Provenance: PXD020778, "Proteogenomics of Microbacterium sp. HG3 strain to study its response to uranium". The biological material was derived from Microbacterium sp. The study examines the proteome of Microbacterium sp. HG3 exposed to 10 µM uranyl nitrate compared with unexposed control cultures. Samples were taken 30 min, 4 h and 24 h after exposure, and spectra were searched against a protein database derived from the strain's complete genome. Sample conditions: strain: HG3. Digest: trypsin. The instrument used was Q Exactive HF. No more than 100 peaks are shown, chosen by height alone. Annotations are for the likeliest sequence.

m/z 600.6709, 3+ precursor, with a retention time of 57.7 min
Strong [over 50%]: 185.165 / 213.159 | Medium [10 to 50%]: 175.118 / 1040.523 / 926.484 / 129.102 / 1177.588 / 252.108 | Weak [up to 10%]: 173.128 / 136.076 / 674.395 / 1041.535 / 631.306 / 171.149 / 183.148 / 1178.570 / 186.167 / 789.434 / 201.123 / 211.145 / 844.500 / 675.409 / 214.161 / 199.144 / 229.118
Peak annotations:
175.118: y1
674.395: y5
789.434: y6
926.484: y7
1040.523: y8
1177.588: y9
213.159: b2
185.165: a2
173.128: int. LS-CO
183.148: int. PI-CO
201.123: int. LS
211.145: int. PI
229.118: int. DL
252.108: int. HN
186.167: a2 13C
214.161: b2 13C
1041.535: y8 13C
Proposed sequence: IVLSPIHNHDLWTVR
Assignment confidence: confident
Also possible: none found
Modified residues: none; Precursor mass error: +3.7 ppm; Matched intensity: 84%; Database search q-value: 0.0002; Order not shown by the fragments: I1-V2, L3-I6, L11-V14